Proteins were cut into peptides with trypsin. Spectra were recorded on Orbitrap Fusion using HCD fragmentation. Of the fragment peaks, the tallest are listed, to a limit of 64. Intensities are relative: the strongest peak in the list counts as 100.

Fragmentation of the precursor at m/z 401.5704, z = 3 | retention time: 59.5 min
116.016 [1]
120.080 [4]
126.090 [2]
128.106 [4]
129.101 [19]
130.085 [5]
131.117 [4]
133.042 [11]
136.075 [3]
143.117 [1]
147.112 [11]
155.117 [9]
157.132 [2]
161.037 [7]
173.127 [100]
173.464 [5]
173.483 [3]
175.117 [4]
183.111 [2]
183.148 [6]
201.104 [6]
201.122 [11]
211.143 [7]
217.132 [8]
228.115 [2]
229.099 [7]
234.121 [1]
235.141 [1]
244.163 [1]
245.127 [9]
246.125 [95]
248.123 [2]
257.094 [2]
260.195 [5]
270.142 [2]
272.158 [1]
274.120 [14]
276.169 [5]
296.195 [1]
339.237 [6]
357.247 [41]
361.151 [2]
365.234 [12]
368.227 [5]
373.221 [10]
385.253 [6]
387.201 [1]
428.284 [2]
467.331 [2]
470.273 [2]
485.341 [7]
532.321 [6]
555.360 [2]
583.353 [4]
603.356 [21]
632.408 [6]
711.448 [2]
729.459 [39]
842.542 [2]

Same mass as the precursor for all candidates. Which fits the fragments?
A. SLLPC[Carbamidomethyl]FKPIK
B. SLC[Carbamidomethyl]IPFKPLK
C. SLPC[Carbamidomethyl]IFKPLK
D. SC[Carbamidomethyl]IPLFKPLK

B, SLC[Carbamidomethyl]IPFKPLK. Series b and y, matched ions: 6 for A, 10 for B, 6 for C and 7 for D.

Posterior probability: 0.99
Peak annotations: 120.08 = imm(F), 129.10 = y1-H2O+, 130.09 = y1-NH3+, 133.04 = imm(C(cam)), 147.11 = y1+, 173.13 = a2+, 183.11 = b2-H2O+, 183.15 = internal IP-CO, 201.12 = b2+, 211.14 = internal IP, 217.13 = internal PF-CO, 245.13 = internal PF, 246.13 = internal LC[Carbamidomethyl]-CO, 260.20 = y2+, 274.12 = internal LC[Carbamidomethyl], 276.17 = internal FK, 339.24 = y3-H2O+, 357.25 = y3+, 361.15 = b3+, 365.23 = y6++, 373.22 = internal PFK, 387.20 = internal LC[Carbamidomethyl]I, 467.33 = y4-H2O+, 470.27 = internal PFKP, 485.34 = y4+, 583.35 = internal PFKPL, 632.41 = y5+, 729.46 = y6+, 842.54 = y7+